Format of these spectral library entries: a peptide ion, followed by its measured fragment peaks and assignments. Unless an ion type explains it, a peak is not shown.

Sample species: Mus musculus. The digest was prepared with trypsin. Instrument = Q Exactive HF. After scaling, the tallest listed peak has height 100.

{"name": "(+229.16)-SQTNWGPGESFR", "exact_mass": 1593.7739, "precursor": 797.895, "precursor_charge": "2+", "peak_mz": [935.436, 903.452, 846.430, 818.434, 749.356, 732.331, 692.335, 660.351, 632.356, 546.308, 518.313, 445.261, 417.266, 409.219, 371.156, 322.187, 317.202, 305.161, 289.207, 284.124, 230.170, 175.119, 159.092, 158.093, 155.082, 120.081], "rel": [7, 10, 7, 11, 12, 6, 8, 25, 9, 11, 8, 20, 8, 15, 7, 7, 23, 6, 10, 14, 100, 44, 9, 11, 12, 12], "annotation": ["y8", "b6", "b5", "a5", "y7", "y7-17", "y6", "b4", "a4", "b3", "a3", "b2", "a2", "y3", "internal-PGES", "y2", "b1", "y2-17", "a1", "internal-PGE", "intact tag", "y1", "W immonium", "y1-17", "internal-GP", "F immonium"]}
Reliability: confident, 99%